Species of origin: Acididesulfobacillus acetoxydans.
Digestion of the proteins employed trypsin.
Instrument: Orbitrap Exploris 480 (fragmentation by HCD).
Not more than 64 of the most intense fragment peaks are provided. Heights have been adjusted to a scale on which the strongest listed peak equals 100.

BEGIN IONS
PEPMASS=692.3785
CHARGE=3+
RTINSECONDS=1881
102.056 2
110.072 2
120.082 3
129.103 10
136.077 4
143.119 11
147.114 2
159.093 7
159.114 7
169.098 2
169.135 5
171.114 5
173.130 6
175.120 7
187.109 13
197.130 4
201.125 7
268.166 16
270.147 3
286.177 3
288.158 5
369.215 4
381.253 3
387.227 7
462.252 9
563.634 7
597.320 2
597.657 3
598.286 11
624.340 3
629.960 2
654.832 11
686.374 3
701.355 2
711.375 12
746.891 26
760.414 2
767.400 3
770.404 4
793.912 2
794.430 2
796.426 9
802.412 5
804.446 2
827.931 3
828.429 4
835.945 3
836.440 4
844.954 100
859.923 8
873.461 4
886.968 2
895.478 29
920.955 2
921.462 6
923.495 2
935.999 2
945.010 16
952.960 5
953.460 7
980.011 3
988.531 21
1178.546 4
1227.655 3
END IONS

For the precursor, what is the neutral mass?
Take the m/z, subtract 1.00728, multiply what remains by 3, and you get 2074.114 Da.

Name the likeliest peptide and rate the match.
VSVTPVALIGSGFNRDGMVR
Reliability: high, 99%
Other possibilities: none in contention

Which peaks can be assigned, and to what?
120.08 immonium F, 143.12 int VA-28, 159.11 a2, 169.10 b2-18, 169.14 int PV-28, 171.11 int VA, 173.13 int VT-28, 175.12 y1, 187.11 b2, 197.13 int PV, 201.13 int VT, 268.17 b3-18, 270.15 int SVT-18, 286.18 b3, 288.16 int SVT, 369.22 b4-18, 381.25 int PVAL, 387.23 b4, 462.25 y4, 597.32 y17^3+, 597.66 y17^3+ isotope, 598.29 y11^2+, 654.83 y12^2+, 686.37 precursor-18^3+, 711.38 y13^2+, 746.89 y14^2+, 796.43 y15^2+, 835.95 b17^2+, 836.44 y16-17^2+, 844.95 y16^2+, 886.97 y17-17^2+, 895.48 y17^2+, 936.00 y18-18^2+, 945.01 y18^2+, 980.01 y19-17^2+, 988.53 y19^2+, 1178.55 y11-17